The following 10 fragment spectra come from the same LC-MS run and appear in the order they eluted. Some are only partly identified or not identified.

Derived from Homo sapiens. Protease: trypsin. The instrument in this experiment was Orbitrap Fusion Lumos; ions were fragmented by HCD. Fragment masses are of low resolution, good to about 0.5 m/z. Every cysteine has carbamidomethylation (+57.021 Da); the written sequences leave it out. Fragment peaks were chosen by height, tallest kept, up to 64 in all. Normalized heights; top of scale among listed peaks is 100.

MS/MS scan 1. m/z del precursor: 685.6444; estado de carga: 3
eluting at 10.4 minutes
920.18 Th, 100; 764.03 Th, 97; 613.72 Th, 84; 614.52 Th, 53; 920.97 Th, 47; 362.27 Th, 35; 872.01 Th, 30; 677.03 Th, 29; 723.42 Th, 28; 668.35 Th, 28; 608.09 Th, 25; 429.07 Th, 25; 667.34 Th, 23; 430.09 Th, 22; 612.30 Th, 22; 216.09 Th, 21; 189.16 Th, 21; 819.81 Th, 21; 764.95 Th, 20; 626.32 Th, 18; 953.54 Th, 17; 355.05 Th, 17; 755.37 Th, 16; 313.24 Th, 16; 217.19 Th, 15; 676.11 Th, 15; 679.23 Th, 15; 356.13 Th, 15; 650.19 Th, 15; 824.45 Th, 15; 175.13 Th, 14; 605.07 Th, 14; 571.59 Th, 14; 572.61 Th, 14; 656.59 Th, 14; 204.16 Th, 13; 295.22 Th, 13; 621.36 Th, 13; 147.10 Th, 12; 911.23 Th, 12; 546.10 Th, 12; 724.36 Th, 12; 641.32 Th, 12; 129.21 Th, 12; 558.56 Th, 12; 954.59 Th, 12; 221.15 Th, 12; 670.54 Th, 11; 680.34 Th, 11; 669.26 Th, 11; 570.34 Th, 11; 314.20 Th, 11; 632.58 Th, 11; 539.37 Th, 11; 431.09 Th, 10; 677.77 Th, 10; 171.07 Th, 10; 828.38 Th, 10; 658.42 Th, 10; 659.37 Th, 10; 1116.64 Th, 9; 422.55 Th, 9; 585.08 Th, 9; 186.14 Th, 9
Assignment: SQPSQ[Deamidated]PSDHHETPPAAPDR
Reliability: 65%
Could also be: SQ[Deamidated]PSQPSDHHETPPAAPDR, 20%; something unlisted, 15%
The peaks do not settle the modification site.
Protein: Neural cell adhesion molecule L1-like protein (CHL1, O00533); Protein's organism: Homo sapiens
Peak assignments for the leading candidate: {"y1": 175.13, "b2": 216.09, "b3-H2O": 295.22, "b3": 313.24, "y7^2": 362.27, "y10^2": 546.10, "y6 or b6": 626.32, "y7": 723.42, "y7 isotope": 724.36, "y14^2 or b14^2": 764.03, "y8": 824.45, "b8 or y15^2": 828.38, "y16^2": 872.01, "y17^2": 920.18, "y9": 953.54, "y9 isotope": 954.59}

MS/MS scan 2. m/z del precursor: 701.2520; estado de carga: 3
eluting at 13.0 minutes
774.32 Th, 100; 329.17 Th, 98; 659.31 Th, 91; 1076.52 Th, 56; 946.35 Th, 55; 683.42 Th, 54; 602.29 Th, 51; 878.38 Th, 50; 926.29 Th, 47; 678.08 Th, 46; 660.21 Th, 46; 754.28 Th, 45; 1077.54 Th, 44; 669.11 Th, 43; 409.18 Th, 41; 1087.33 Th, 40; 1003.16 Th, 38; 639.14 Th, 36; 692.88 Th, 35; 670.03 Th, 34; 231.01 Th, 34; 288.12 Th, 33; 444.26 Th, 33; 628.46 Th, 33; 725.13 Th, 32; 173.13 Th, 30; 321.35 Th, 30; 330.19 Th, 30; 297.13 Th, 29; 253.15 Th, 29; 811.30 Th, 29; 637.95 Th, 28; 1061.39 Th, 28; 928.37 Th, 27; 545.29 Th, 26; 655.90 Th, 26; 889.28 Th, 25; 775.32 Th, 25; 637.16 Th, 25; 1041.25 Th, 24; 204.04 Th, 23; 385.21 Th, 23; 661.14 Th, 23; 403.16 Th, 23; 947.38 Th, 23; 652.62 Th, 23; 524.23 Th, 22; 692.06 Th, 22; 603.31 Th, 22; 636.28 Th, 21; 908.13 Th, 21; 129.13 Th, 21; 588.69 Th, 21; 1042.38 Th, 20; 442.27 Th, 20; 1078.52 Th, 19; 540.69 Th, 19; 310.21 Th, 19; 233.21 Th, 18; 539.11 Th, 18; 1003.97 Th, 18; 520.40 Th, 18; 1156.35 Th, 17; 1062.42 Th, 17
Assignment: N[Deamidated]HGVDDDGDDDGDDGGTDGPR
Reliability: 95%
Formula: C78H112N26O43; Mass error: -1.7 ppm; Protein: SPARC-like protein 1 (SPARCL1, Q14515); Protein's organism: Homo sapiens
Peak assignments: {"b2": 253.15, "b3": 310.21, "y3": 329.17, "b4": 409.18, "y4": 444.26, "b5": 524.23, "y5": 545.29, "y12^2": 588.69, "y6": 602.29, "y6 isotope": 603.31, "b6": 639.14, "b13-H2O^2": 655.90, "y7": 659.31, "y7 isotope": 660.21, "b7": 754.28, "y8": 774.32, "y8 isotope": 775.32, "b8": 811.30, "b18-H2O^2": 878.38, "y9": 889.28, "b9": 926.29, "y10-H2O": 928.37, "y10": 946.35, "y10 isotope": 947.38, "b10": 1041.25, "b10 isotope": 1042.38, "y11": 1061.39, "y11 isotope": 1062.42, "b11": 1156.35}

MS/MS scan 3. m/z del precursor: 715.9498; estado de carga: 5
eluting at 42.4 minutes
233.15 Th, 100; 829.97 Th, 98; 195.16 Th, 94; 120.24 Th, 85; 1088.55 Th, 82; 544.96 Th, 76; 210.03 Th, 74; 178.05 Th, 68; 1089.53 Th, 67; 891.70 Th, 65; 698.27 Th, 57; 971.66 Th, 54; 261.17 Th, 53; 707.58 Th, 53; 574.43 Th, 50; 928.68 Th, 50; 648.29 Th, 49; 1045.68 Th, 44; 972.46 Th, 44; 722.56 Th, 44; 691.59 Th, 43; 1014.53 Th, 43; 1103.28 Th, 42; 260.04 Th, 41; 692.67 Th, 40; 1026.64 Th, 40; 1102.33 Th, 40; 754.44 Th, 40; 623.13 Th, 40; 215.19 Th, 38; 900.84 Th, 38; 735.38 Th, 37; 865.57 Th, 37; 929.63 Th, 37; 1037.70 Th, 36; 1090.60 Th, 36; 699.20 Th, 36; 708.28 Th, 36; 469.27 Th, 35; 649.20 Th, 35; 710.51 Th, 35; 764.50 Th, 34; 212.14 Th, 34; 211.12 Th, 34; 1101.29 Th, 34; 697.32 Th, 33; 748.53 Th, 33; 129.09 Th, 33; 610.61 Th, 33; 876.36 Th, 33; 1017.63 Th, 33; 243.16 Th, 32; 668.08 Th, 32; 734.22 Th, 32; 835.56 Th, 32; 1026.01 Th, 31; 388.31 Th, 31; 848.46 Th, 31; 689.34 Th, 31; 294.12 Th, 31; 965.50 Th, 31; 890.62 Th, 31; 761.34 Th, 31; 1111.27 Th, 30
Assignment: GHVGQDRVDFGQTEPHTVLFHEPGSSSVWVGGR picked at isotope +1
Reliability: 60%
Could also be: GHVGQ[Deamidated]DRVDFGQTEPHTVLFHEPGSSSVWVGGR, 20%; something unlisted, 20%
Either deamidation, or the instrument picked a heavier isotope.
Protein: Semaphorin-7A (SEMA7A, O75326); Protein's organism: Homo sapiens
Peak assignments for the leading candidate: {"immonium F": 120.24, "b2": 195.16, "b3": 294.12, "y4": 388.31, "y5": 574.43, "b19^2": 1037.70, "y11": 1088.55, "y11 isotope": 1089.53, "b20^2": 1111.27}

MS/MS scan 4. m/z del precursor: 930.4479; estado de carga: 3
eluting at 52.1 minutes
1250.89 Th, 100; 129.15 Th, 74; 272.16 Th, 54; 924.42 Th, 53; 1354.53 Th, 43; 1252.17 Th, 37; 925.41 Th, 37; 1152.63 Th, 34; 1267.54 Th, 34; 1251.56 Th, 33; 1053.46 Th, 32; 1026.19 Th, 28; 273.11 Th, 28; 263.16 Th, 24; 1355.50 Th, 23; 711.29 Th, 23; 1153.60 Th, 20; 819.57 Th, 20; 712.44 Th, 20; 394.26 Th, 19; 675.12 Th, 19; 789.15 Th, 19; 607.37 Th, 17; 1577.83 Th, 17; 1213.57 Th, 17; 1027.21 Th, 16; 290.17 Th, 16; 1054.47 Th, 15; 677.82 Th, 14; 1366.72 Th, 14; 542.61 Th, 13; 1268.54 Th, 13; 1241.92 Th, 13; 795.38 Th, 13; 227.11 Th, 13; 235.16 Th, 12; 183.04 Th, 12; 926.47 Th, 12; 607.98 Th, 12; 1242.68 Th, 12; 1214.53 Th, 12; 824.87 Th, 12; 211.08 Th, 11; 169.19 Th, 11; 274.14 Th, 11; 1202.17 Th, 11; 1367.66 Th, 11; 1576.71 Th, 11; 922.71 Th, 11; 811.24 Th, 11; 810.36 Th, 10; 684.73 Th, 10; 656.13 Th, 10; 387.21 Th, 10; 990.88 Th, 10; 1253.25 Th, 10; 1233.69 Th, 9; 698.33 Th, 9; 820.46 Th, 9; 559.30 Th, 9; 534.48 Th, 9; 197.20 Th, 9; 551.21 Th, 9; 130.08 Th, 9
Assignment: CKPVN[Deamidated]TFVHEPLVDVQ[Deamidated]NVCFQEK
Reliability: 40%
Could also be: CKPVN[Deamidated]TFVHEPLVDVQN[Deamidated]VCFQEK, 20%; something unlisted, 40%
The peaks do not settle the modification site.
Peak assignments for the leading candidate: {"y1-H2O": 129.15, "b2-NH3": 272.16, "y3-NH3": 387.21, "y4": 551.21, "b10^2": 607.37, "b11^2": 656.13, "y5": 711.29, "y13^2": 789.15, "y6": 810.36, "b14^2": 819.57, "y7": 924.42, "y7 isotope": 925.41, "b17^2": 990.88, "y8": 1053.46, "y8 isotope": 1054.47, "y9": 1152.63, "y9 isotope": 1153.60, "b10": 1213.57, "b10 isotope": 1214.53, "y21^2": 1250.89, "y10": 1267.54, "y10 isotope": 1268.54, "y11": 1366.72, "y11 isotope": 1367.66, "y13": 1576.71}

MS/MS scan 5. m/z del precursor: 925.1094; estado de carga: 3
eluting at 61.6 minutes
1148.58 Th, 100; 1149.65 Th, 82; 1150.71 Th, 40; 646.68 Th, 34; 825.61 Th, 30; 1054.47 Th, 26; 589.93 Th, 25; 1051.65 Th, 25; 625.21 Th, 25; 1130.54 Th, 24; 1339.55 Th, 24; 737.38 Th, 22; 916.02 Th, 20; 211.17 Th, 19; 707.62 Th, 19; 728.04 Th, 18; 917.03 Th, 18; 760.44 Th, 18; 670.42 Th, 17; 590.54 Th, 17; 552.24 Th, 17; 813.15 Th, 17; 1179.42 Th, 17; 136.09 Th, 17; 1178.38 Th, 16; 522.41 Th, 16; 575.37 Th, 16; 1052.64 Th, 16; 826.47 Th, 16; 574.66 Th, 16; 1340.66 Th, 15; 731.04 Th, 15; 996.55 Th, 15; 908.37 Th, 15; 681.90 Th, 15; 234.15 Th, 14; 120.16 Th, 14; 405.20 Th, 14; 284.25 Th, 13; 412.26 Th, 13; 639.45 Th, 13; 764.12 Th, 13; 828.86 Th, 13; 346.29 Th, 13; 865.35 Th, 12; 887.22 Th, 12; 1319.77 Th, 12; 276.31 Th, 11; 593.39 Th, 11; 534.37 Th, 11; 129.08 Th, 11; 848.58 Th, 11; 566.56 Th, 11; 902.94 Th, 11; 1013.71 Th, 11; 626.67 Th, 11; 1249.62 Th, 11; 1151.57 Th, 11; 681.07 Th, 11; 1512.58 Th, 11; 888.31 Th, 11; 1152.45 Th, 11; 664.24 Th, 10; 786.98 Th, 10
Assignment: none found

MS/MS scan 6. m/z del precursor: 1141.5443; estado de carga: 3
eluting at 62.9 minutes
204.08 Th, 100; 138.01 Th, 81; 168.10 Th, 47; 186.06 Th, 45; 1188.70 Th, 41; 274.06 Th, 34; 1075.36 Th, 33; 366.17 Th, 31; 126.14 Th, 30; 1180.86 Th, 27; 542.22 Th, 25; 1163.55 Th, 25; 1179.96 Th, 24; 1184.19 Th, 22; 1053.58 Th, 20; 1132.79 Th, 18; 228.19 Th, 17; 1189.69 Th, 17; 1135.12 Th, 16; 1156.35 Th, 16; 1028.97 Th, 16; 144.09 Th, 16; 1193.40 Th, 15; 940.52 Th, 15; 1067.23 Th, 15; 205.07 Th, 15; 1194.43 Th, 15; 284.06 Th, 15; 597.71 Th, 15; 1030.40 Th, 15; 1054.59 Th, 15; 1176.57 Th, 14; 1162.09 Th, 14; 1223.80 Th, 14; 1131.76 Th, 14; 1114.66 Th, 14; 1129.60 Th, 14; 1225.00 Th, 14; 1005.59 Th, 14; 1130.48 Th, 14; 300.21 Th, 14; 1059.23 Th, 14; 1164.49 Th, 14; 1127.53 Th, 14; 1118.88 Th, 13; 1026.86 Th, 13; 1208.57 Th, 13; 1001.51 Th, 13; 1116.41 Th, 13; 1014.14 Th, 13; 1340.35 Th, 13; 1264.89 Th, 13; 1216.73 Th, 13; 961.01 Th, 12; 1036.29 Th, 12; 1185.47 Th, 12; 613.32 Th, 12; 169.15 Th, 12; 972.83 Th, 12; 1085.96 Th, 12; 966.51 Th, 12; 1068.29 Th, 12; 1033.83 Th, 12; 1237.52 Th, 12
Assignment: unknown

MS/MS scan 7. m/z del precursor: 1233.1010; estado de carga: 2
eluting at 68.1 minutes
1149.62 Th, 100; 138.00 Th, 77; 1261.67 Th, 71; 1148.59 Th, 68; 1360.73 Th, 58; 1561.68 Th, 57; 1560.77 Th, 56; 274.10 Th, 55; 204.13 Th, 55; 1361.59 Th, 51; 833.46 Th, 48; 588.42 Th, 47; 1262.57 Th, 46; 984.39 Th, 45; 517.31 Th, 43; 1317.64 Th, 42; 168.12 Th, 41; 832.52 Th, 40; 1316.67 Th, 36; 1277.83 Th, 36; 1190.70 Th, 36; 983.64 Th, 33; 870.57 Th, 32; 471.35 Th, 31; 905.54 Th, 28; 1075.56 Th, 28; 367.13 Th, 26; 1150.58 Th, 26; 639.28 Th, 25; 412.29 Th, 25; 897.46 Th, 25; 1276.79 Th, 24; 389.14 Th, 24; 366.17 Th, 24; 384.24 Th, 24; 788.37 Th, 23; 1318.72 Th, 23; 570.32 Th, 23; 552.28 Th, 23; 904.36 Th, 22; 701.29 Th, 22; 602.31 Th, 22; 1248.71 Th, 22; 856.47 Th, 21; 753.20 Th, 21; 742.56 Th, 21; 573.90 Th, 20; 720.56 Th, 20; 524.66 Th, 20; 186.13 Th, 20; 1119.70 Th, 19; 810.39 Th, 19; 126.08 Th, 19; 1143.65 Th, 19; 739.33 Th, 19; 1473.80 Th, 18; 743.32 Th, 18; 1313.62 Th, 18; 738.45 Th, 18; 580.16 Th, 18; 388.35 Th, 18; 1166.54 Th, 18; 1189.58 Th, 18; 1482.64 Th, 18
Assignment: VSN[Deamidated]GAGTMSVSLVADENPFAQ[Deamidated]GALK
Reliability: 65%
Could also be: VSNGAGTMSVSLVADENPFAQ[Deamidated]GALK picked at isotope +1, 15%; something unlisted, 20%
Either deamidation, or the instrument picked a heavier isotope.
Peak assignments for the leading candidate: {"a3": 274.10, "y4": 388.35, "b5-H2O": 412.29, "y5": 517.31, "b7-H2O": 570.32, "y6": 588.42, "b8-H2O": 701.29, "b9-H2O": 788.37, "y8": 832.52, "b10": 905.54, "y10": 1075.56, "y11": 1190.70, "y12": 1261.67, "y12 isotope": 1262.57, "y13": 1360.73, "y13 isotope": 1361.59, "y14": 1473.80, "y15": 1560.77, "y15 isotope": 1561.68}

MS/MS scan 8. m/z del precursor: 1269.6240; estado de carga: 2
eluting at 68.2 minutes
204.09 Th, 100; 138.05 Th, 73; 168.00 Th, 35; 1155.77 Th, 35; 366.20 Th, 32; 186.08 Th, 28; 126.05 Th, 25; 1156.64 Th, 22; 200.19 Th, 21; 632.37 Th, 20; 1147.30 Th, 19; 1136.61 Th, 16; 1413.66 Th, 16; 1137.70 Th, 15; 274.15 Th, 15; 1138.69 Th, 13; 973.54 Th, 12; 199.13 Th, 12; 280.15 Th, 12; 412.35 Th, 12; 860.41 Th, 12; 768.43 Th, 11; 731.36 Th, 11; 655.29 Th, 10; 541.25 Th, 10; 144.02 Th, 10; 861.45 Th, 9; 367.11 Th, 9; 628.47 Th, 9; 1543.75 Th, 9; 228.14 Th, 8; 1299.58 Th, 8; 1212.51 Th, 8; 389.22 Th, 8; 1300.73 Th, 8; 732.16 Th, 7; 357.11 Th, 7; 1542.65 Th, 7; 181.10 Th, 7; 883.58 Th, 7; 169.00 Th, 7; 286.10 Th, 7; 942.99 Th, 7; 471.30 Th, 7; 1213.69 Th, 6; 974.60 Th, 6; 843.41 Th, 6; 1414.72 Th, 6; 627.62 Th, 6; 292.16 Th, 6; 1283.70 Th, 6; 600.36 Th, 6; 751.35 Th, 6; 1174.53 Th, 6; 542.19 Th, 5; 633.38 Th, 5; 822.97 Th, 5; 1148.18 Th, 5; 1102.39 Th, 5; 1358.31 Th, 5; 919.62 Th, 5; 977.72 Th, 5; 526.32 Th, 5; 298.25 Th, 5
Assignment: NIPTVNENLENYYLEVNQ[Deamidated]LEK picked at isotope +1
Reliability: 75%
Could also be: NIPTVNEN[Deamidated]LENYYLEVNQ[Deamidated]LEK, 5%; something unlisted, 20%
Either deamidation, or the instrument picked a heavier isotope.
Peak assignments for the leading candidate: {"a2": 200.19, "b2": 228.14, "y3": 389.22, "y5": 632.37, "y5 isotope": 633.38, "y6": 731.36, "b7-NH3": 751.35, "b7": 768.43, "y7-NH3": 843.41, "y7": 860.41, "y8": 973.54, "y8 isotope": 974.60, "y9": 1136.61, "y9 isotope": 1137.70, "y19^2": 1155.77, "y20^2": 1212.51, "y10": 1299.58, "y10 isotope": 1300.73, "y11": 1413.66, "y11 isotope": 1414.72, "y12": 1542.65}

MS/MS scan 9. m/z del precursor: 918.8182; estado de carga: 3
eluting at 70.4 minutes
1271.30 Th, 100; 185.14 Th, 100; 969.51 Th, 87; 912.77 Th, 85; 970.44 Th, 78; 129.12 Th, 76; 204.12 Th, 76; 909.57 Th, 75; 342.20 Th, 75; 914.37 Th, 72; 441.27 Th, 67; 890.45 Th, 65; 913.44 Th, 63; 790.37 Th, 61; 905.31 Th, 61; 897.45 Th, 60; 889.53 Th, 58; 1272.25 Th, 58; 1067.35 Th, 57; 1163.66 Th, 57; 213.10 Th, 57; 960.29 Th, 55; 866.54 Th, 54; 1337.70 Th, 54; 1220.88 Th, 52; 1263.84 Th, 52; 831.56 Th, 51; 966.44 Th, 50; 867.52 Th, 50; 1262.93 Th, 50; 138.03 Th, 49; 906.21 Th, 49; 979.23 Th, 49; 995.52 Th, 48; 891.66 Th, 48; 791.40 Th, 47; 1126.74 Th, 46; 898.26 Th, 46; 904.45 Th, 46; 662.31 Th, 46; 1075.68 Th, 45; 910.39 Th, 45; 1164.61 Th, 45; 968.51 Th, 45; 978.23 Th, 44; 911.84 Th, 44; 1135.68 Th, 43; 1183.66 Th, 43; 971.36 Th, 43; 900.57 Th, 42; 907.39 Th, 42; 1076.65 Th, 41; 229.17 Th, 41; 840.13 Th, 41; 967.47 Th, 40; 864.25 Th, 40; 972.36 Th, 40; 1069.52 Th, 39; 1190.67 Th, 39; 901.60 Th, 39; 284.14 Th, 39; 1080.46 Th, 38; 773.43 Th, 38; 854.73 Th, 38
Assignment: VLTGNPRLDLQ[Deamidated]EINNWVQAQMKGK picked at isotope +1
Reliability: 40%
Could also be: VLTGNPRLDLQEINN[Deamidated]WVQAQMKGK picked at isotope +1, 30%; something unlisted, 30%
Peak assignments for the leading candidate: {"y1-H2O": 129.12, "a2": 185.14, "y2": 204.12, "b2": 213.10, "y6": 662.31, "y13^2": 773.43, "y7": 790.37, "b15^2": 840.13, "y8": 889.53, "precursor-H2O^3": 912.77, "b9": 966.44, "y9": 1075.68, "b11-H2O": 1190.67, "y21^2": 1220.88, "y22^2": 1271.30, "b12": 1337.70}

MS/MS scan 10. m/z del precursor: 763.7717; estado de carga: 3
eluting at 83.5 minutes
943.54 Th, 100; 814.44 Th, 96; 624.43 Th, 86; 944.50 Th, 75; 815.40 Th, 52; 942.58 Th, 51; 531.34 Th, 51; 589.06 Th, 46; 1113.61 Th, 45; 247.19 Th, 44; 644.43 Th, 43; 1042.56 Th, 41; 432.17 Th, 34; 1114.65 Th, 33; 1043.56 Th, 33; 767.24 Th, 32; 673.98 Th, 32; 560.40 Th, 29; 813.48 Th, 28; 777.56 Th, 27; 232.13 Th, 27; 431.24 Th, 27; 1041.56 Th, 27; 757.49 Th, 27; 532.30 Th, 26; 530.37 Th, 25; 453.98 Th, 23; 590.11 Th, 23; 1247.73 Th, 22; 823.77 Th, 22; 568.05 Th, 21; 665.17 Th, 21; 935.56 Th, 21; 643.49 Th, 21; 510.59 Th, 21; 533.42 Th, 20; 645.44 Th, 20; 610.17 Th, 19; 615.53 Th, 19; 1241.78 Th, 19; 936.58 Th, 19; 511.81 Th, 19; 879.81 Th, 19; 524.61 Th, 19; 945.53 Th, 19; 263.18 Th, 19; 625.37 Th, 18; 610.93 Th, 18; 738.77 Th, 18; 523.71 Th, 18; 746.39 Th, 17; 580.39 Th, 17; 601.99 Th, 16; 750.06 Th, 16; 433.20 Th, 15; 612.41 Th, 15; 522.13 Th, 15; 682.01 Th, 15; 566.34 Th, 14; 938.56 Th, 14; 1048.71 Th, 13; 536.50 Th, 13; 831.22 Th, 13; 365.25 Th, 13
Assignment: LDAHKVLSALQAVQ[Deamidated]GLLVAQ[Deamidated]GR
Reliability: 95%
Formula: C101H173N29O31; Mass error: +3.5 ppm; Protein: Angiotensinogen (AGT, P01019); Protein's organism: Homo sapiens
Peak assignments: {"y2": 232.13, "y4": 432.17, "y5": 531.34, "b11^2": 589.06, "b12-H2O^2": 615.53, "b12^2": 624.43, "y6": 644.43, "y6 isotope": 645.44, "b13^2": 673.98, "b14^2": 738.77, "y7": 757.49, "b15^2": 767.24, "b7": 777.56, "y16^2": 813.48, "y8": 814.44, "y8 isotope": 815.40, "b16^2": 823.77, "b9": 935.56, "y9": 943.54, "y9 isotope": 944.50, "y10": 1042.56, "y10 isotope": 1043.56, "b10": 1048.71, "y11": 1113.61, "y11 isotope": 1114.65, "y12": 1241.78, "b12": 1247.73}